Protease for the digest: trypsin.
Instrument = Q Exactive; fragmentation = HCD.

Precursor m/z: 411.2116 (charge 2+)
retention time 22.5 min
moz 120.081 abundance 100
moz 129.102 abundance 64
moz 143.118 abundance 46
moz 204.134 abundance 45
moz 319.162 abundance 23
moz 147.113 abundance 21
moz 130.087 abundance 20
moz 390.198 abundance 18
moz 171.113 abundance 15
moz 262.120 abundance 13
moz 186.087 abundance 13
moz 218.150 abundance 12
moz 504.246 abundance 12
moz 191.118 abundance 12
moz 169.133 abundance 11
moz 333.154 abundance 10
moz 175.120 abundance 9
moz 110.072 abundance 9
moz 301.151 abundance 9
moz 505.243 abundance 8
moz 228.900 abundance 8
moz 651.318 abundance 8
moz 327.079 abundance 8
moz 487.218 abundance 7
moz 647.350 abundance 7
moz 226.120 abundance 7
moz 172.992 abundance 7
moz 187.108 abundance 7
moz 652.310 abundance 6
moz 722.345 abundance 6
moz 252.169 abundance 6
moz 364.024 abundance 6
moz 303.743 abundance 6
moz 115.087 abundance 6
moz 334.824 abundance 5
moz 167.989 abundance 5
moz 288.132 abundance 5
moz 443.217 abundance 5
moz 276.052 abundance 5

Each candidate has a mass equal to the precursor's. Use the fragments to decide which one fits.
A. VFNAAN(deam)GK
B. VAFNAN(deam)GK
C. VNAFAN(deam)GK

B: VAFNAN(deam)GK.

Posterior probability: 0.99
Fragment matches: [(120.081, "imm(F)"), (129.102, "y1-H2O"), (143.118, "a2"), (204.134, "y2"), (319.162, "y3"), (147.113, "y1"), (130.087, "y1-NH3"), (390.198, "y4"), (171.113, "b2"), (262.120, "int. FN"), (186.087, "int. NA"), (504.246, "y5"), (333.154, "int. AFN"), (301.151, "y3-H2O"), (487.218, "y5-NH3"), (187.108, "y2-NH3"), (722.345, "y7")]